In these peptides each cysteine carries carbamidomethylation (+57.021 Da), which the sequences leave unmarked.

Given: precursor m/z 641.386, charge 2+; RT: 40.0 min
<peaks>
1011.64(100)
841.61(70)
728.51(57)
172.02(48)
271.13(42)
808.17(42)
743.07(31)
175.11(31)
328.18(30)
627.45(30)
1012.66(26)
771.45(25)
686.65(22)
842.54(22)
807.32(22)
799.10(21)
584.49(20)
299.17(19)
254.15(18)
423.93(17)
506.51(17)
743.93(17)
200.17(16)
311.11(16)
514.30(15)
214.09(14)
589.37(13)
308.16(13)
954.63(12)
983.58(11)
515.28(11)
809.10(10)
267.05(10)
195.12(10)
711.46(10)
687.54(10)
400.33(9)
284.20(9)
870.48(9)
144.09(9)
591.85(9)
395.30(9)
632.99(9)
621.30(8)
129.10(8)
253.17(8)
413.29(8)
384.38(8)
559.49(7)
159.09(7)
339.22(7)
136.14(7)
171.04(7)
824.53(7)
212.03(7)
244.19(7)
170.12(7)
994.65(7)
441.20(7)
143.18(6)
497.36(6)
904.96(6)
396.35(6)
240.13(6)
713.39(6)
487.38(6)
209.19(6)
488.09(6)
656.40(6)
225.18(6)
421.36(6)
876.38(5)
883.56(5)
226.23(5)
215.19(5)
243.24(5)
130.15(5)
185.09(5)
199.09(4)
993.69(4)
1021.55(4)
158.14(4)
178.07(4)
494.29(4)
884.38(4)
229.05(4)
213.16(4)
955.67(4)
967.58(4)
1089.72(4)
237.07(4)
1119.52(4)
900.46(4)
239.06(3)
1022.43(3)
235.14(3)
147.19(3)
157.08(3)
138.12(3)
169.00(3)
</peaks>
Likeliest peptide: NGVGILTLNRPK
Probability: 99%
Competing matches: none in contention
Molecular formula: C56H100N18O16; Calculated mass: 1280.7565 Da; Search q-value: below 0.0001; Order not shown by the fragments: none
Peak identities: y1 = 147.19; y2 = 244.19; y3 = 400.33; y4 = 514.30; y5 = 627.45; y6 = 728.51; y7 = 841.61; y8 = 954.63; y9 = 1011.64; y9++ = 506.51; y11++ = 584.49; b2 = 172.02; b3 = 271.13; b4 = 328.18; b5 = 441.20; y1-H2O = 129.10; y6-NH3 = 711.46; y7-NH3 = 824.53; y9-H2O = 993.69; y9-NH3 = 994.65; b3-H2O = 253.17; b3-NH3 = 254.15; b4-NH3 = 311.11; b10-NH3 = 1021.55; a2 = 144.09; a3 = 243.24; a5 = 413.29; y7 iso1 = 842.54; y8 iso1 = 955.67; y9 iso1 = 1012.66; b10-NH3 iso1 = 1022.43

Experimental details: The sample originates from Mycolicibacterium smegmatis. Whole-cell proteomics of Mycobacterium smegmatis wild type and a nagA deletion mutant grown in 7H9 medium to mid-exponential phase. The study asks how loss of the GlcNAc-6-P deacetylase NagA changes cell wall related protein abundance. Sample details: material: whole cells; medium: Middlebrook 7H9; time: mid-exponential phase (OD600 0.8); genotype: nagA deletion mutant. enzyme=trypsin. Data were collected on Orbitrap Fusion. Fragment m/z values are accurate only to about 0.5.